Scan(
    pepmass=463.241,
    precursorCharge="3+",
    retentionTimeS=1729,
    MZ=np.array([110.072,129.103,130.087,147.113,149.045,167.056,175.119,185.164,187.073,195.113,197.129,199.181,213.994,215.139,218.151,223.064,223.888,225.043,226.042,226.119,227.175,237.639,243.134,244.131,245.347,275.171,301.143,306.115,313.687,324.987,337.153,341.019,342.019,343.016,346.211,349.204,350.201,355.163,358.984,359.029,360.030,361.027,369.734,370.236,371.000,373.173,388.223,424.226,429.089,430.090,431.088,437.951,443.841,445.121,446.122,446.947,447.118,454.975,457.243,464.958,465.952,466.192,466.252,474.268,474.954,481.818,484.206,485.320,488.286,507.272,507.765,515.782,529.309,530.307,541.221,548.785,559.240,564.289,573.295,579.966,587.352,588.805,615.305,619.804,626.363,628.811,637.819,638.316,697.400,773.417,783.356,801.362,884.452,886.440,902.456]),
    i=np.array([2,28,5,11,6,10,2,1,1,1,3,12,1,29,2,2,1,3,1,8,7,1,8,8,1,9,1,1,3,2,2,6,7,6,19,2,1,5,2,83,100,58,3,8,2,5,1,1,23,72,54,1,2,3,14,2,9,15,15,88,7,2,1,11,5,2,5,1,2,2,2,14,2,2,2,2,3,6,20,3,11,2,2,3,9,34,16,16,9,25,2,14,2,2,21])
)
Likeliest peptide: LEDKEGEIQAGAK
Conf.: very high
Chemical formula: C58H98N16O23
Matched intensity: 32%
Backbone bonds with an ion: 11 of 12
Organism: Homo sapiens
Measured neutral mass: 1386.701 Da
Residues the ladder does not order: G6-E7
Peaks accounted for:
m/z 147.113: y1
m/z 218.151: y2
m/z 275.171: y3
m/z 346.211: y4
m/z 474.268: y5
m/z 237.639: y5²⁺
m/z 587.352: y6
m/z 773.417: y8
m/z 902.456: y9
m/z 515.782: y10²⁺
m/z 573.295: y11²⁺
m/z 637.819: y12²⁺
m/z 243.134: b2
m/z 615.305: b5
m/z 801.362: b7
m/z 129.103: y1-H2O
m/z 130.087: y1-NH3
m/z 884.452: y9-H2O
m/z 507.272: y10-NH3²⁺
m/z 564.289: y11-H2O²⁺
m/z 628.811: y12-H2O²⁺
m/z 783.356: b7-H2O
m/z 215.139: a2
m/z 457.243: prec-H2O³⁺
m/z 355.163: internal EDK-H2O
m/z 373.173: internal EDK
m/z 638.316: y12²⁺ M+1

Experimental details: The biological material was derived from Homo sapiens. Fragmentation was carried out by HCD.